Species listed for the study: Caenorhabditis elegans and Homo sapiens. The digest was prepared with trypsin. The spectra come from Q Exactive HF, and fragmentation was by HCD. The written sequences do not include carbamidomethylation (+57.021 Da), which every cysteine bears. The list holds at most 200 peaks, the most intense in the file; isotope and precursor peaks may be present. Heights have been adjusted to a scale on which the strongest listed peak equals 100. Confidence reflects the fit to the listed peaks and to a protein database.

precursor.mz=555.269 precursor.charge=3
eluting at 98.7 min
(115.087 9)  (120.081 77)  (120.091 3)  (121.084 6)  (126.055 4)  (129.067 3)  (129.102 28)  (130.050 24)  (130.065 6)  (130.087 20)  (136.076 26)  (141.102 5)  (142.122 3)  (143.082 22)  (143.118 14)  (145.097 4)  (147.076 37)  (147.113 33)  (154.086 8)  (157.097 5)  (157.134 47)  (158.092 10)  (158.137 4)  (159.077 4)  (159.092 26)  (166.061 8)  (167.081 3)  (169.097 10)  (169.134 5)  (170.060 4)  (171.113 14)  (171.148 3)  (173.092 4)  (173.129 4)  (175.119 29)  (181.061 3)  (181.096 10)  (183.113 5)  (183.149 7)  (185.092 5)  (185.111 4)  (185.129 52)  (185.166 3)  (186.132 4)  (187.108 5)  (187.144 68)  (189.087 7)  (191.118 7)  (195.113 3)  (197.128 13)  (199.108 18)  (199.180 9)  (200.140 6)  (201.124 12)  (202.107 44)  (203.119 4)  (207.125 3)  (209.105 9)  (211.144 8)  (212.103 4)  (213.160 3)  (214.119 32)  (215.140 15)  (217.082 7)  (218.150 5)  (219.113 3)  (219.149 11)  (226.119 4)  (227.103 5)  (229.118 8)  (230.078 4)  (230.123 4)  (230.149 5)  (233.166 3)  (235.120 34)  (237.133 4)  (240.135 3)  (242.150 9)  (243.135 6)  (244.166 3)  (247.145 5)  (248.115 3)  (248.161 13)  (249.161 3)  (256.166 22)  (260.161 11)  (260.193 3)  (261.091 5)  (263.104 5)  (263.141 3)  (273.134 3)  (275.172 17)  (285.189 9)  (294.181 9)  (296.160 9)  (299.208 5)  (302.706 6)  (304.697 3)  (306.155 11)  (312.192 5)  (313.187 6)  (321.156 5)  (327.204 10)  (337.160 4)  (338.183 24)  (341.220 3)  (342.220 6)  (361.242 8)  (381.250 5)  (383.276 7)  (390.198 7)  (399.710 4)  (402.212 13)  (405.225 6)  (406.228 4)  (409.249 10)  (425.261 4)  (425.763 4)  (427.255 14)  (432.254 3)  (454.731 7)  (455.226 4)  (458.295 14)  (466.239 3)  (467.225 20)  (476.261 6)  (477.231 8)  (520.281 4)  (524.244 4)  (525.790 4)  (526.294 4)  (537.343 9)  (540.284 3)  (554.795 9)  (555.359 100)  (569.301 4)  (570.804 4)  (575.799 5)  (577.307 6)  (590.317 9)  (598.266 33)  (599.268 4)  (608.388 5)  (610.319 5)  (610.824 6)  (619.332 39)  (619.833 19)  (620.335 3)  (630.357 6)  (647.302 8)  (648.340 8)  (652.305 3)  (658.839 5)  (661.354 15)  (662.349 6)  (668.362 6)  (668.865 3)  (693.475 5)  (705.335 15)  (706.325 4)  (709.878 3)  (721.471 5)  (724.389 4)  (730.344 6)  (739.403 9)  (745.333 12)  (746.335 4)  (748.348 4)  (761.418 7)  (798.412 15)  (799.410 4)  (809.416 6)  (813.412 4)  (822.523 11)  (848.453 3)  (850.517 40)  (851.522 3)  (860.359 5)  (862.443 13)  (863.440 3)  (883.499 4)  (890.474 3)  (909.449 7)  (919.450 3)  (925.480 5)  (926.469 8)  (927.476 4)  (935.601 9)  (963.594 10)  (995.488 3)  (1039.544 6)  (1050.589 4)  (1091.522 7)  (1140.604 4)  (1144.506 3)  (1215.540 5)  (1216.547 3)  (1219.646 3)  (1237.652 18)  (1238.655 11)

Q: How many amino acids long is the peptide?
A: The peptide has 14 residues.

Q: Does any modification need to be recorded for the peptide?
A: No, nothing to report.

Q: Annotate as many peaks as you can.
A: 175.12 y1 +R, 338.18 y2 +Y, 467.23 y3 +E, 598.27 y4 +M, 745.33 y5 +F, 860.36 y6 +D, 1144.51 y9 +VAN, 1215.54 y10 +A, 215.14 b2 +TI, 312.19 b3 +P, 158.09 y1-NH3, 321.16 y2-NH3, 197.13 b2-H2O, 294.18 b3-H2O, 187.14 a2, 242.15 int AVA, 306.16 int PHA, 405.23 int PHAV, 476.26 int PHAVA, 120.08 imm. F, 136.08 imm. Y, 121.08 imm. F+i, 599.27 y4+i, 746.34 y5+i, 1216.55 y10+i

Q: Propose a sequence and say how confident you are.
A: TIPHAVANDFMEYR (secure, 99%)

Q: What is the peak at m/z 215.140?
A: The peak at m/z 215.140 is the ion b2, which here means the first 2 residues (TI), charge 1+.

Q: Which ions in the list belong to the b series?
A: b2 and b3.